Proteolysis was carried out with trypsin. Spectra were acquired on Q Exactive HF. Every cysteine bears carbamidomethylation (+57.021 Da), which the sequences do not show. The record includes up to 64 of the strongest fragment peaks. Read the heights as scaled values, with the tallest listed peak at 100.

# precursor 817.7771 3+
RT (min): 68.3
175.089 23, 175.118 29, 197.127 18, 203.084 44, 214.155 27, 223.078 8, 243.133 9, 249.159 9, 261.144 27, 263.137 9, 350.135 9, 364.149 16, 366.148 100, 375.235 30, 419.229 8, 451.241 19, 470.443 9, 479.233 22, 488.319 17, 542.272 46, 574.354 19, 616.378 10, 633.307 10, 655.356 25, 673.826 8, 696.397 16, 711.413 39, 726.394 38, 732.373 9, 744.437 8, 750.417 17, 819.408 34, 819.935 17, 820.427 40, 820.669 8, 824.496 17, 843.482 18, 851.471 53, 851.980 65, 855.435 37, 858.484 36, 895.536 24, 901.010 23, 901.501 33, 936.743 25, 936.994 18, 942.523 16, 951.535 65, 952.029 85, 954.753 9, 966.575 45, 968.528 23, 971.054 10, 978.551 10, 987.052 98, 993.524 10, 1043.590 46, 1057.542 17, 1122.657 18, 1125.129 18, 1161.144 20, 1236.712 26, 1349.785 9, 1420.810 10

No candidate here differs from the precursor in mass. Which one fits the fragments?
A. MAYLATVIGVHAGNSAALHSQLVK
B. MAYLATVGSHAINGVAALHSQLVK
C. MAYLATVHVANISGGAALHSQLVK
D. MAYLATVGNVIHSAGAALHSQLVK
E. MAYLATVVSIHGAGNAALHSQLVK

It's B: MAYLATVGSHAINGVAALHSQLVK.

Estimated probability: 99%
Peaks accounted for: [(574.354, "y(5)"), (711.413, "y(6)"), (824.496, "y(7)"), (895.536, "y(8)"), (966.575, "y(9)"), (1122.657, "y(11)"), (1236.712, "y(12)"), (1349.785, "y(13)"), (1420.810, "y(14)"), (851.471, "y(17)++"), (901.010, "y(18)++"), (951.535, "y(19)++"), (987.052, "y(20)++"), (1043.590, "y(21)++"), (1125.129, "y(22)++"), (750.417, "y(22)+++"), (203.084, "b(2)"), (366.148, "b(3)"), (479.233, "b(4)"), (942.523, "y(19)-H2O++"), (978.551, "y(20)-NH3++"), (633.307, "b(6)-H2O"), (732.373, "b(7)-H2O"), (175.089, "a(2)"), (419.229, "internal-AYLA"), (851.980, "y(17)++ M+1"), (952.029, "y(19)++ M+1")]